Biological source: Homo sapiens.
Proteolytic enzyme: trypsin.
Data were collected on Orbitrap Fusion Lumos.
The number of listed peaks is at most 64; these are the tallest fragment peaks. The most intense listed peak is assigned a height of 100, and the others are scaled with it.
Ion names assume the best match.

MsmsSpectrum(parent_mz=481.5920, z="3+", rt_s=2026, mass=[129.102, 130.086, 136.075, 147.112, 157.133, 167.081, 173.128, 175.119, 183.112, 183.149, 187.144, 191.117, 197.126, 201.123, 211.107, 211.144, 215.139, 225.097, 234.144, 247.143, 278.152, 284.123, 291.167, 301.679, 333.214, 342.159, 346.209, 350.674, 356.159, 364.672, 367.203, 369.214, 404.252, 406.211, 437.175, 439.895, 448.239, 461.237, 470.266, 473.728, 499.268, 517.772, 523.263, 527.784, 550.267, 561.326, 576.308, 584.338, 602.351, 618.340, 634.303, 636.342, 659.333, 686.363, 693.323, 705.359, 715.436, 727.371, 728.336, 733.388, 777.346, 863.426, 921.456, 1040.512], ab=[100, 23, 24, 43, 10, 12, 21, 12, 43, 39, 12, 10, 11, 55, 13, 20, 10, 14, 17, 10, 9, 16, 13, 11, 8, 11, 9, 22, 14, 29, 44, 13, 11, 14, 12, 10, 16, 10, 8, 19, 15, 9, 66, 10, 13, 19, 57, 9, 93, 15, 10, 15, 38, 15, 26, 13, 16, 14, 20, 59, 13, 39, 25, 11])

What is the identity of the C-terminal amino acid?
Lysine, K.

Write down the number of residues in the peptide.
It has 13 residues.

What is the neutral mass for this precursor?
Neutral mass: 1441.754 Da; formula: (m/z − 1.00728) × 3.

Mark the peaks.
129.10 (y1-H2O), 130.09 (y1-NH3), 136.08 (imm. Y), 147.11 (y1), 234.14 (y2), 291.17 (y3), 301.68 (y6++), 356.16 (b6-NH3++), 364.67 (b6++), 369.21 (internal-PTLG), 404.25 (y4), 437.18 (internal-PDSH), 470.27 (y9++), 527.78 (y10++), 576.31 (y11++), 584.34 (y6-H2O), 602.35 (y6), 715.44 (y7), 728.34 (b6), 921.46 (b8-NH3)

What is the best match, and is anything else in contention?
KYPDSHLPTLGSK, probability 99%

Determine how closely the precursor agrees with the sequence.
The mass error is -1.6 ppm, as the calculated m/z is 481.5928.

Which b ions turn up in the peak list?
b6.